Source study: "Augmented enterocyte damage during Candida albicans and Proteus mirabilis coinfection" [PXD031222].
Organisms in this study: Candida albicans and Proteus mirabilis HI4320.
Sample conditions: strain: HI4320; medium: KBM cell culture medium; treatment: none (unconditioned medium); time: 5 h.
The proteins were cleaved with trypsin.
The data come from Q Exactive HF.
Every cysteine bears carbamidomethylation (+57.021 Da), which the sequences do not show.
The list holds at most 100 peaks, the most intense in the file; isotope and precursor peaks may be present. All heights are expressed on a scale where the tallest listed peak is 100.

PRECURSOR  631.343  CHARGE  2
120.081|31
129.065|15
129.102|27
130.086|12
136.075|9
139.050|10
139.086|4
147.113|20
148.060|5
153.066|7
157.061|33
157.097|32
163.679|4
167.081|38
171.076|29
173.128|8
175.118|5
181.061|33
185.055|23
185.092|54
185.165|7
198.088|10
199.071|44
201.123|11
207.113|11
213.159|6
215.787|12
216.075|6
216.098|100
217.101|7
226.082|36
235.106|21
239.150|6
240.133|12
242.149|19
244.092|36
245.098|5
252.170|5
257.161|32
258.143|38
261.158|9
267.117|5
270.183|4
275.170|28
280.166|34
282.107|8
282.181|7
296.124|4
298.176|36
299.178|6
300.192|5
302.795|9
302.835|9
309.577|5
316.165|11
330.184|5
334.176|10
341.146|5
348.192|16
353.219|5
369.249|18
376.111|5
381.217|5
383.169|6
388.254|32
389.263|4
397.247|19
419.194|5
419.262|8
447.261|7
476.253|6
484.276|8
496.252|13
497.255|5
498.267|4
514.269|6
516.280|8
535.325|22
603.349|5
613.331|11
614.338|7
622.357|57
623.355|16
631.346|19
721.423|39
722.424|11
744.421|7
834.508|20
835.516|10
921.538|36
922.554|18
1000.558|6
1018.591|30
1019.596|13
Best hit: NEPSLVSFLQK
Probability: 0.99
Other contenders: none close
PTMs: none
Elemental formula: C57H92N14O18
Source protein: Adenosine deaminase (add, B4EVZ1)
Taxon: Proteus mirabilis
Assignments: imm. F 120.081 | y1-H2O 129.102 | y1-NH3 130.086 | y1 147.113 | a2 216.098 | a2 M+1 217.101 | b2-H2O 226.082 | b2 244.092 | b2 M+1 245.098 | y2-H2O 257.161 | y2-NH3 258.143 | y2 275.170 | int(PSL-H2O) 280.166 | int(SLV-H2O) 282.181 | int(PSL) 298.176 | int(PSL) M+1 299.178 | int(SLV) 300.192 | int(VSF-H2O) 316.165 | int(SFL-H2O) 330.184 | int(VSF) 334.176 | b3 341.146 | int(SFL) 348.192 | y3 388.254 | int(PSLV) 397.247 | int(LVSF) 447.261 | int(SFLQ) 476.253 | int(PSLVS) 484.276 | y4 535.325 | y5 622.357 | y5 M+1 623.355 | precursor²⁺ 631.346 | y6 721.423 | y6 M+1 722.424 | y7 834.508 | y7 M+1 835.516 | y8 921.538 | y9 1018.591 | y9 M+1 1019.596